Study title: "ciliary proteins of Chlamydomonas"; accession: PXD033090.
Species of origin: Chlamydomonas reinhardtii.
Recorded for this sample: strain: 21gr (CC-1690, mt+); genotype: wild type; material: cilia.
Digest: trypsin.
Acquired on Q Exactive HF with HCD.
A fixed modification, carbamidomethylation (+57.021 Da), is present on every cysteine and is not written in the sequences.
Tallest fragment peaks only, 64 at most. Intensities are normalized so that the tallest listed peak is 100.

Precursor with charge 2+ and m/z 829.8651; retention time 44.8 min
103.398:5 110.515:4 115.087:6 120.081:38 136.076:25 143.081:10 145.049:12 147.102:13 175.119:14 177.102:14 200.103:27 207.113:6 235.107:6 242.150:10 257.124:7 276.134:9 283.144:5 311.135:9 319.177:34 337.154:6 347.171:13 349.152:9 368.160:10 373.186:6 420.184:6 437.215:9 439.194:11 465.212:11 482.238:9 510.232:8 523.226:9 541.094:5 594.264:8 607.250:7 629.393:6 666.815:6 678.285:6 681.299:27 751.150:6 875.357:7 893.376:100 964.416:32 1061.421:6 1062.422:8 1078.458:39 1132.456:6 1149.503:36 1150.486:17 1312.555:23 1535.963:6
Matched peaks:
| m/z | ion |
|---|---|
| 175.119 | y1+ +R |
| 523.226 | y4+ +TSC |
| 594.264 | y5+ +A |
| 681.299 | y6+ +S |
| 893.376 | y8+ +PD |
| 964.416 | y9+ +A |
| 1078.458 | y10+ +N |
| 1149.503 | y11+ +A |
| 1312.555 | y12+ +Y |
| 143.081 | b2+ +AA |
| 200.103 | b3+ +G |
| 347.171 | b4+ +F |
| 510.232 | b5+ +Y |
| 875.357 | y8-H2O+ |
| 1061.421 | y10-NH3+ |
| 1132.456 | y11-NH3+ |
| 678.285 | b7-NH3+ |
| 115.087 | a2+ |
| 319.177 | a4+ |
| 482.238 | a5+ |
| 207.113 | int. YA-CO |
| 235.107 | int. YA |
| 257.124 | int. ANA |
| 276.134 | int. AGF |
| 349.152 | int. YAN |
| 368.160 | int. GFY |
| 420.184 | int. YANA |
| 439.194 | int. AGFY |
| 120.081 | imm(F) |
| 136.076 | imm(Y) |
Interpretation: AAGFYANAPDSATSCR
Est. probability: 99%
Mods: only the fixed ones
Calculated mass: 1657.7155 Da
Precursor mass error: +0.1 ppm
Matched intensity: 77%
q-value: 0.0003
Cleavage: one end was not made by the enzyme
Order not fixed by the main ion series: P9-D10, T13-C15